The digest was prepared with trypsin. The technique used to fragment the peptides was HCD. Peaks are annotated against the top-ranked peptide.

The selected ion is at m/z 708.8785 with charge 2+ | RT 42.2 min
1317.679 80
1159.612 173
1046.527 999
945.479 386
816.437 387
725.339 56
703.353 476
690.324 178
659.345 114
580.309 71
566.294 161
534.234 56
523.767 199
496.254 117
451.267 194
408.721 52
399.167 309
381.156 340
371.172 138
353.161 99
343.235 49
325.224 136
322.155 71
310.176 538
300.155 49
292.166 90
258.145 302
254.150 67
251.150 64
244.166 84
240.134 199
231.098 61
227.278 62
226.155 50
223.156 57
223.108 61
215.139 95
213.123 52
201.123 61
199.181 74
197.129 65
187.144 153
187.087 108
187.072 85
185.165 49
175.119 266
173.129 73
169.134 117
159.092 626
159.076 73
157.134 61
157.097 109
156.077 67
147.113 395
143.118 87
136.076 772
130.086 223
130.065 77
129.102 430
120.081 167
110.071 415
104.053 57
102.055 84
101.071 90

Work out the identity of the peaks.
175.119 [y1 +R] | 451.267 [y3 +YL] | 566.294 [y4 +D] | 703.353 [y5 +H] | 816.437 [y6 +I] | 408.721 [y6^2] | 945.479 [y7 +E] | 1046.527 [y8 +T] | 523.767 [y8^2] | 1159.612 [y9 +I] | 580.309 [y9^2] | 1317.679 [y11 +GT] | 659.345 [y11^2] | 157.097 [b2 +VG] | 258.145 [b3 +T] | 240.134 [b3-H2O] | 129.102 [a2] | 159.076 [internal GT] | 187.144 [internal TI-CO] | 197.129 [internal TI-H2O] | 215.139 [internal TI] | 223.156 [internal IH-CO] | 231.098 [internal TE] | 251.150 [internal IH] | 102.055 [imm(E)] | 110.071 [imm(H)] | 136.076 [imm(Y)]

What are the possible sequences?
VGTITEIHDYLR
ID confidence: high
Other contenders: -

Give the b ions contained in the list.
b2 and b3.

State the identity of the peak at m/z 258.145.
The ion observed at m/z 258.145 is b3. It represents the first 3 residues (VGT), charge 1+.